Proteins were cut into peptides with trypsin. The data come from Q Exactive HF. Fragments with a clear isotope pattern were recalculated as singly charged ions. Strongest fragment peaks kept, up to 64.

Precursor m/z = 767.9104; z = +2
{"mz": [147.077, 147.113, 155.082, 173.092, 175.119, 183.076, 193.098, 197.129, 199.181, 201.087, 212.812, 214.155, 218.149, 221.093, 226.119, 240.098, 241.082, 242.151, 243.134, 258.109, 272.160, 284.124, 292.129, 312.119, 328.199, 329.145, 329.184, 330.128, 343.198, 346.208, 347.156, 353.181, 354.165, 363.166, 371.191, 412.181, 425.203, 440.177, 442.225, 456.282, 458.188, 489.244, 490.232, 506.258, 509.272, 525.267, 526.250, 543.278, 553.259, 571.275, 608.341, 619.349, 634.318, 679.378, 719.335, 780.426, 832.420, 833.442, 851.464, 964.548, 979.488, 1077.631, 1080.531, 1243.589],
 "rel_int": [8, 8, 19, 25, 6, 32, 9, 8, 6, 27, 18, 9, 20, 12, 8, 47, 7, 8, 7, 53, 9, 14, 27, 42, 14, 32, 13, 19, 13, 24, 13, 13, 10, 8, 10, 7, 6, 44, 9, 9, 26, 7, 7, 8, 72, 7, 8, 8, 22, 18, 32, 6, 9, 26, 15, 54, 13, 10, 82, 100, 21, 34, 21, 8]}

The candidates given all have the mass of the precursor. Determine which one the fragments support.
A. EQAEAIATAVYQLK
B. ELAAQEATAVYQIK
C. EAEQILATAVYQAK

Selected: C, EAEQILATAVYQAK. The b and y ions that match come to 5 for A, 2 for B and 14 for C.

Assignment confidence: 99%
Peak annotations: 147.113 (y1), 173.092 (a2), 183.076 (b2-18), 201.087 (b2), 214.155 (int QI-28), 218.149 (y2), 240.098 (int EQ-18), 242.151 (int QI), 258.109 (int EQ), 272.160 (int TAV), 292.129 (int YQ), 312.119 (b3-18), 328.199 (y3-18), 329.145 (int AEQ), 329.184 (y3-17), 330.128 (b3), 343.198 (int ATAV), 346.208 (y3), 353.181 (int EQI-18), 363.166 (int YQA), 371.191 (int EQI), 440.177 (b4-18), 458.188 (b4), 509.272 (y4), 543.278 (a5), 553.259 (b5-18), 571.275 (b5), 608.341 (y5), 679.378 (y6), 780.426 (y7), 851.464 (y8), 964.548 (y9), 1077.631 (y10)